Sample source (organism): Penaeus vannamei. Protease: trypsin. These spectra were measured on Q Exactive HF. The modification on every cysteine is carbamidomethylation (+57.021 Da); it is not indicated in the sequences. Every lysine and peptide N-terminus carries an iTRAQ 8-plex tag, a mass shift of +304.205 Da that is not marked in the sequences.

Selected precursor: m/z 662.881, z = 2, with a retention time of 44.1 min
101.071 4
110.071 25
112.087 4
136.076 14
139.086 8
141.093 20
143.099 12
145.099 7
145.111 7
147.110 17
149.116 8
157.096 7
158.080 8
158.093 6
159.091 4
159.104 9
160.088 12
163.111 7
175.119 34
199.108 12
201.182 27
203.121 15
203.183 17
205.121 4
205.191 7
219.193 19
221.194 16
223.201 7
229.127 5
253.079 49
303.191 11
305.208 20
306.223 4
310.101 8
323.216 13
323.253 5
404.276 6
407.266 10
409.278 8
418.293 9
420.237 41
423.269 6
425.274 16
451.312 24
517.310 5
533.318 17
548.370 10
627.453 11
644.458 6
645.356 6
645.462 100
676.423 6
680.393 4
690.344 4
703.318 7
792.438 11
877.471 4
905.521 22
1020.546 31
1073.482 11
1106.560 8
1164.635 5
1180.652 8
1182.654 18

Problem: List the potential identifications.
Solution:
1. DIFQSIAAR | very strong

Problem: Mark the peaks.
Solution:
| m/z | ion |
|---|---|
| 175.119 | y1 |
| 517.310 | y5 |
| 792.438 | y7 |
| 905.521 | y8 |
| 420.237 | b1 |
| 533.318 | b2 |
| 680.393 | b3 |
| 158.093 | y1-NH3 |
| 229.127 | y2-NH3 |
| 877.471 | b5-H2O |
| 101.071 | Q immonium |
| 112.087 | R-NH3 immonium |

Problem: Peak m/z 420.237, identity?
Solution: The signal at m/z 420.237 is annotated b1: the first residue (D), charge 1+.

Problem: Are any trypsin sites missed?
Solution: Count: 0.

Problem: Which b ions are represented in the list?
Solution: b1, b2 and b3.

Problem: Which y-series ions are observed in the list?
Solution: y1, y5, y7 and y8.